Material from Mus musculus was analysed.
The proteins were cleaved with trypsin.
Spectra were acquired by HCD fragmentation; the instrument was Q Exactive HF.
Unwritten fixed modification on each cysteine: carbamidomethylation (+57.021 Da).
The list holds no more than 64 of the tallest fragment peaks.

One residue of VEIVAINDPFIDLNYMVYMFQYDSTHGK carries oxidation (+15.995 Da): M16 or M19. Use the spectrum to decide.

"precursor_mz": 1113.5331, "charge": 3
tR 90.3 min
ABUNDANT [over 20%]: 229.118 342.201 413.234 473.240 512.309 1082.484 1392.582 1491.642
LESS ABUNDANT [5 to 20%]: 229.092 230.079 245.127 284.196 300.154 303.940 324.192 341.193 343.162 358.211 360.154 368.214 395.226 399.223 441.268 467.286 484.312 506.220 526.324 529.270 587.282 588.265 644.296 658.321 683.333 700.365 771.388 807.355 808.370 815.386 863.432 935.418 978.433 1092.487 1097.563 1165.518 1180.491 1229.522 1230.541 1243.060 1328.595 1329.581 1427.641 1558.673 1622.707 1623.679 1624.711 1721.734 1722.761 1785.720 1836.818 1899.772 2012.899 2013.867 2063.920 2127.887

The modification lies on M19, hence VEIVAINDPFIDLNYMVYM(+15.99)FQYDSTHGK. The evidence from y(10) at 1229.522, y(11) at 1392.582 and y(12) at 1491.642 fits M19 and not M16.

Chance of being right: 99%
Labelled peaks: b(2) 229.118, internal PF 245.127, internal IVA 284.196, b(3)-H2O 324.192, y(3) 341.193, b(3) 342.201, internal IND 343.162, internal PFI 358.211, internal DPF 360.154, b(4) 441.268, internal DPFI 473.240, a(5) 484.312, internal DLNY 506.220, b(5) 512.309, y(5) 529.270, y(6) 644.296, internal PFIDLN 700.365, y(7) 807.355, y(8) 935.418, y(9) 1082.484, y(10)-CH4SO 1165.518, y(10) 1229.522, y(20)++ 1243.060, y(11) 1392.582, y(12) 1491.642, y(13) 1622.707, y(15) 1899.772, y(16) 2012.899, y(17)-CH4SO 2063.920, y(17) 2127.887